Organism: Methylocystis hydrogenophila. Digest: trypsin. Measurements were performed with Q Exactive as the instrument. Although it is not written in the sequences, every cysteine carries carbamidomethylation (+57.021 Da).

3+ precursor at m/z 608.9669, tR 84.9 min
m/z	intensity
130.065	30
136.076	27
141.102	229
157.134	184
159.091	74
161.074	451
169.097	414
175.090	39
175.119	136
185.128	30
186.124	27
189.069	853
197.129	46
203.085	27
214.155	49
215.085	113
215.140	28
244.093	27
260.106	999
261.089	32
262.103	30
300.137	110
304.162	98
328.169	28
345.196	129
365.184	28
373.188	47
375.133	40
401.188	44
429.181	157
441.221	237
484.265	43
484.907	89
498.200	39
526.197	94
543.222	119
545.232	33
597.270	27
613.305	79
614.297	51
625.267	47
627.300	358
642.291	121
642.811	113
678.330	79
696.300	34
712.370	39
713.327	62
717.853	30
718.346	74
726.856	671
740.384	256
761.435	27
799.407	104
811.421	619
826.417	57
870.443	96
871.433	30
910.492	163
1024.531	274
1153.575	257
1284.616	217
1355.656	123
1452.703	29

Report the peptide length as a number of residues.
A total of 16 residues.

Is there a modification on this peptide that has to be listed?
No, none.

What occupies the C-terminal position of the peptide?
Arginine (R).

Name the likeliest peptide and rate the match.
GMAIPAMENVALWHER
Estimated confidence: 99%

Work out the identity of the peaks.
internal-PA-28 = 141.10, internal-AI-28 = 157.13, W immonium = 159.09, a2 = 161.07, internal-PA = 169.10, internal-MA-28 = 175.09, y1 = 175.12, internal-AI = 185.13, b2 = 189.07, internal-MA = 203.09, internal-EN = 244.09, b3 = 260.11, internal-ME = 261.09, internal-PAM = 300.14, y2 = 304.16, a4 = 345.20, b4 = 373.19, internal-MEN = 375.13, internal-PAME = 429.18, y3 = 441.22, internal-PAMEN = 543.22, y4 = 627.30, internal-PAMENV = 642.29, y10(2+) = 642.81, y11(2+) = 678.33, y12-18(2+) = 717.85, y12-17(2+) = 718.35, y12(2+) = 726.86, y5 = 740.38, y6 = 811.42, y7 = 910.49, y8 = 1024.53, y9 = 1153.58, y10 = 1284.62, y11 = 1355.66, y12 = 1452.70

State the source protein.
Adenylosuccinate lyase (purB, A0A9W6GRB6, Methylocystis echinoides), residues 289 to 304; number of other genes with the same peptide: 2.

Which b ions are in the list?
b2, b3 and b4.

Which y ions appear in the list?
y1, y2, y3, y4, y5, y6, y7, y8, y9, y10, y11 and y12.

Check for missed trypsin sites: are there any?
No, none.